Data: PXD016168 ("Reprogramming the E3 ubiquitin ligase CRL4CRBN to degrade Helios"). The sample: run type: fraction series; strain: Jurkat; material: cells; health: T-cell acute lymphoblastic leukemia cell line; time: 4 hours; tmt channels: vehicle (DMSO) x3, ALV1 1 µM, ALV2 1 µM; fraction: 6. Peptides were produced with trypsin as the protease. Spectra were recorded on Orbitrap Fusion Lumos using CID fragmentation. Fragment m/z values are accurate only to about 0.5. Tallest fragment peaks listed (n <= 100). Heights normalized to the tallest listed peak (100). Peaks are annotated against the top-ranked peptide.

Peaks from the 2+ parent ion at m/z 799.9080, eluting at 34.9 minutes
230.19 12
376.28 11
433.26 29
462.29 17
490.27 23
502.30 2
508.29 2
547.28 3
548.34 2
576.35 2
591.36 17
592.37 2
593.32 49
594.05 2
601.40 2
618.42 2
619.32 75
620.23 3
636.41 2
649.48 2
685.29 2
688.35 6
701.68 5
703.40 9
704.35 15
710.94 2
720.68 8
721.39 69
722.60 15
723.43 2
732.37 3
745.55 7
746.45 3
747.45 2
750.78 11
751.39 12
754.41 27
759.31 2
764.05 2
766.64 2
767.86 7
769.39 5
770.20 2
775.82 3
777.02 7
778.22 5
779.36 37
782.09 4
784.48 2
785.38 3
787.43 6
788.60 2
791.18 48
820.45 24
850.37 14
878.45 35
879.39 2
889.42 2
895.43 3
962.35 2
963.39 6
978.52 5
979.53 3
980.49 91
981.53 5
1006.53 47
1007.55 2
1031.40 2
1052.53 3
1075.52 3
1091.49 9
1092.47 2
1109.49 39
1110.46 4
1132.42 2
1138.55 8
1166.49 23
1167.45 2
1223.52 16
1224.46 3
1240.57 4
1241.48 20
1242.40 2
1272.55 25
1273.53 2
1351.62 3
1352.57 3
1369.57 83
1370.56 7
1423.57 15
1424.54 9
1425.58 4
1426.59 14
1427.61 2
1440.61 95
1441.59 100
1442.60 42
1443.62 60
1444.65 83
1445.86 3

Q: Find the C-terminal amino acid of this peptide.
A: The residue is lysine (K).

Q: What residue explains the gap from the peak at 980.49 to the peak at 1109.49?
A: Difference 129.00, in line with glutamate (E) (residue mass 129.04).

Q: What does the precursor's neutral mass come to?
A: That works out to 1597.801 Da: (m/z − 1.00728) × 2.

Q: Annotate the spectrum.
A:
* 376.28 = y1 +K[TMT6plex]
* 433.26 = y2 +G
* 593.32 = y3 +C[Carbamidomethyl]
* 721.39 = y4 +Q
* 820.45 = y5 +V
* 980.49 = y6 +C[Carbamidomethyl]
* 1109.49 = y7 +E
* 1272.55 = y8 +Y
* 490.27 = b2 +[TMT6plex]-PY
* 619.32 = b3 +E
* 779.36 = b4 +C[Carbamidomethyl]
* 878.45 = b5 +V
* 1006.53 = b6 +Q
* 1166.49 = b7 +C[Carbamidomethyl]
* 1223.52 = b8 +G
* 576.35 = y3-NH3
* 703.40 = y4-H2O
* 704.35 = y4-NH3
* 963.39 = y6-NH3
* 1091.49 = y7-H2O
* 601.40 = b3-H2O
* 462.29 = a2
* 591.36 = a3
* 751.39 = a4
* 978.52 = a6
* 1138.55 = a7
* 791.18 = precursor-H2O++
* 620.23 = b3 M+1
* 879.39 = b5 M+1
* 981.53 = y6 M+1
* 1007.55 = b6 M+1
* 1110.46 = y7 M+1
* 1167.45 = b7 M+1
* 1224.46 = b8 M+1
* 1273.53 = y8 M+1

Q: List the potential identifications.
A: [TMT6plex]-PYEC[Carbamidomethyl]VQC[Carbamidomethyl]GK[TMT6plex] - secure, 99%